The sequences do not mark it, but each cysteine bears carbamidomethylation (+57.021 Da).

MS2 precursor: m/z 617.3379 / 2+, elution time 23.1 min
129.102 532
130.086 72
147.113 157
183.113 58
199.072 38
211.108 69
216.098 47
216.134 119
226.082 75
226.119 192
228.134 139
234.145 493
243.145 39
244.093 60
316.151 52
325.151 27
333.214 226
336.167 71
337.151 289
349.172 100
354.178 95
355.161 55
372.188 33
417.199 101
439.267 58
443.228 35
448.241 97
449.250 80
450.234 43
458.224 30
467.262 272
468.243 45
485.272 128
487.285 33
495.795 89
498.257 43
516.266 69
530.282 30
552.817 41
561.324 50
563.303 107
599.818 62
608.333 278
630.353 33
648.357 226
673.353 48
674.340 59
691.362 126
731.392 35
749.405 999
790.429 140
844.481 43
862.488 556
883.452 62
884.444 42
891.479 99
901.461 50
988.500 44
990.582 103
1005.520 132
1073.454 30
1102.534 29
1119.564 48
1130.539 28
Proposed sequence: ENKITSLDVSK, 0.99
Modifications: none
Molecular formula: C52H92N14O20
Theoretical neutral mass: 1232.6612 Da
Precursor mass error: +0.0 ppm
Matched intensity: 70%
Bond coverage: 10 of 10
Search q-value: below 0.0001
From protein: Regulator of chromosome condensation, RCC1 (Fjoh_1189, A5FKP6)
Precursor neutral mass: 1232.661 Da
Stretches of unproven order: none
Peak identities:
  129.102 y1-H2O
  130.086 y1-NH3
  147.113 y1
  216.098 a2
  216.134 y2-H2O
  226.082 b2-H2O
  234.145 y2
  243.145 internal-NK
  244.093 b2
  316.151 internal-SLD
  333.214 y3
  354.178 b3-H2O
  355.161 b3-NH3
  372.188 b3
  417.199 internal-TSLD
  448.241 y4
  467.262 b4-H2O
  468.243 b4-NH3
  485.272 b4
  487.285 y9-NH3 2+
  495.795 y9 2+
  552.817 y10 2+
  561.324 y5
  608.333 parent-H2O 2+
  648.357 y6
  673.353 b6
  731.392 y7-H2O
  749.405 y7
  844.481 y8-H2O
  862.488 y8
  883.452 b8-H2O
  884.444 b8-NH3
  901.461 b8
  990.582 y9
Further peaks fit a co-eluting peptide: LNNTVQTIDSK, charge 2, m/z 616.83; its peaks: b2 228.134, y3 349.172, b4 443.228, y5 563.303, y6 691.362, y7 790.429, y8 891.479, y9 1005.520, y10 1119.564

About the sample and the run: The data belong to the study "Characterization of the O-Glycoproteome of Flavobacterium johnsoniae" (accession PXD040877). Sample species: Flavobacterium johnsoniae UW101. Recorded for this sample: strain: UW101; extract: SDS-PAGE gel bands, trypsin digest. Protein digestion was performed with trypsin. Instrument | Orbitrap Fusion Lumos.